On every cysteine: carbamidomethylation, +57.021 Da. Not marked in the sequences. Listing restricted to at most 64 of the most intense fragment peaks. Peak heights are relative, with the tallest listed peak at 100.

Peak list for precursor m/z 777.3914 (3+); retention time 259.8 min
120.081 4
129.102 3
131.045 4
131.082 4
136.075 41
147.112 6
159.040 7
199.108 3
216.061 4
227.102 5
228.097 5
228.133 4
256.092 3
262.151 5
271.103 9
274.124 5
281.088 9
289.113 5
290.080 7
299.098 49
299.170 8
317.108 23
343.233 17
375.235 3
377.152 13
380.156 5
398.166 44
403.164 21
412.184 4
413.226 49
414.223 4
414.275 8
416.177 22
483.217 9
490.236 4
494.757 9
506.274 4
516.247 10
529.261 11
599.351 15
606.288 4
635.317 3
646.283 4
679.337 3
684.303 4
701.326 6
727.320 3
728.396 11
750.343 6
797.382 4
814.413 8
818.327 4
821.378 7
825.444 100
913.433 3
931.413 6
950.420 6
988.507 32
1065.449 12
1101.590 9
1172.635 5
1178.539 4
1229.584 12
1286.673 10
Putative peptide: (carb)-DGTVLCELINALYPEGQAPVK - very high, 99%
Theoretical neutral mass: 2329.1624 Da
Matched intensity: 78%
Residues whose order the peaks leave open: C6-E7, G16-A18, P19-V20
Fragment matches:
120.081 4 unassigned
129.102 3 y1-18
131.045 4 a1
131.082 4 unassigned
136.075 41 immonium Y
147.112 6 y1
159.040 7 b1
199.108 3 int. PE-28
216.061 4 b2
227.102 5 int. PE
228.097 5 unassigned
228.133 4 int. IN
256.092 3 unassigned
262.151 5 unassigned
271.103 9 unassigned
274.124 5 int. LC
281.088 9 unassigned
289.113 5 a3
290.080 7 int. CE
299.098 49 b3-18
299.170 8 int. INA
317.108 23 b3
343.233 17 y3
375.235 3 unassigned
377.152 13 unassigned
380.156 5 unassigned
398.166 44 b4-18
403.164 21 int. LCE
412.184 4 int. PEGQ
413.226 49 y8(2+)
414.223 4 unassigned
414.275 8 unassigned
416.177 22 b4
483.217 9 int. PEGQA
490.236 4 unassigned
494.757 9 y9(2+)
506.274 4 unassigned
516.247 10 int. LCEL
529.261 11 b5
599.351 15 y6
606.288 4 unassigned
635.317 3 unassigned
646.283 4 unassigned
679.337 3 unassigned
684.303 4 unassigned
701.326 6 unassigned
727.320 3 unassigned
728.396 11 y7
750.343 6 unassigned
797.382 4 unassigned
814.413 8 unassigned
818.327 4 b7
821.378 7 unassigned
825.444 100 y8
913.433 3 unassigned
931.413 6 b8
950.420 6 unassigned
988.507 32 y9
1065.449 12 unassigned
1101.590 9 y10
1172.635 5 y11
1178.539 4 unassigned
1229.584 12 b11
1286.673 10 y12

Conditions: Species of origin: Homo sapiens. The sample: material: cell line; strain: TYKNUCP. The digestion used trypsin. The fragments were produced by HCD.